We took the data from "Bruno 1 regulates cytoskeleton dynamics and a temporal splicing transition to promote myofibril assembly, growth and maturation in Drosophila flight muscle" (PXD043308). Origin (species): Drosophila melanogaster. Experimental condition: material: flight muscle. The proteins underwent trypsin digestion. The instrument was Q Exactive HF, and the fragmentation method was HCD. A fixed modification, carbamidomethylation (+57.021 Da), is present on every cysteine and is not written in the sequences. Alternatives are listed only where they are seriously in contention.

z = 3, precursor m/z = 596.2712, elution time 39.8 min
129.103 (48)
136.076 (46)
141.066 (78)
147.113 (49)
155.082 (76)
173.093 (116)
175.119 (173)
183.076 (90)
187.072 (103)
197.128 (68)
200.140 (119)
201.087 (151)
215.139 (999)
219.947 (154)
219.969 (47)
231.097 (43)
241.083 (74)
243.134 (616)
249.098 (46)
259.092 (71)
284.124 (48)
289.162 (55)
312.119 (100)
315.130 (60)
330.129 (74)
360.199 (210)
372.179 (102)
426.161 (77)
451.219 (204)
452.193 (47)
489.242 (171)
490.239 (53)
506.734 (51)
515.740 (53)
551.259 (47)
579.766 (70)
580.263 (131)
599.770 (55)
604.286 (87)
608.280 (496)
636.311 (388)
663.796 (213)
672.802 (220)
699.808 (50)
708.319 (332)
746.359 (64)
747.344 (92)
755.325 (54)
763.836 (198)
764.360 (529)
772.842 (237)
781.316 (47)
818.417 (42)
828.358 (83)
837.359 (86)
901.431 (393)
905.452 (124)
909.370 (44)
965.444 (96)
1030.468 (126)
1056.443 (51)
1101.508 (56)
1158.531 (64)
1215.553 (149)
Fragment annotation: 175.119 (y1+) | 289.162 (y2+) | 360.199 (y3+) | 489.242 (y4+) | 636.311 (y5+) | 764.360 (y6+) | 901.431 (y7+) | 451.219 (y7++) | 1030.468 (y8+) | 515.740 (y8++) | 1101.508 (y9+) | 551.259 (y9++) | 1158.531 (y10+) | 579.766 (y10++) | 1215.553 (y11+) | 608.280 (y11++) | 672.802 (y12++) | 708.319 (y13++) | 772.842 (y14++) | 837.359 (y15++) | 243.134 (b2+) | 372.179 (b3+) | 746.359 (y6-H2O+) | 747.344 (y6-NH3+) | 506.734 (y8-H2O++) | 599.770 (y11-NH3++) | 663.796 (y12-H2O++) | 699.808 (y13-NH3++) | 763.836 (y14-H2O++) | 828.358 (y15-H2O++) | 215.139 (a2+) | 173.093 (EA-CO internal) | 183.076 (EA-H2O internal) | 187.072 (EG internal) | 201.087 (EA internal) | 231.097 (EE-CO internal) | 241.083 (EE-H2O internal) | 259.092 (EE internal) | 312.119 (EEA-H2O internal) | 315.130 (EAN internal) | 330.129 (EEA internal)
Match: LEEAEGGAEHQFEANR
How sure: 0.99
Calculated mass: 1785.7918 Da; Precursor error: -0.0 ppm; Cleavages seen: 15 of 15; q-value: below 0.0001; Source protein: Paramyosin, long form (Prm, P35415); Organism: Drosophila melanogaster; Order not shown by the fragments: none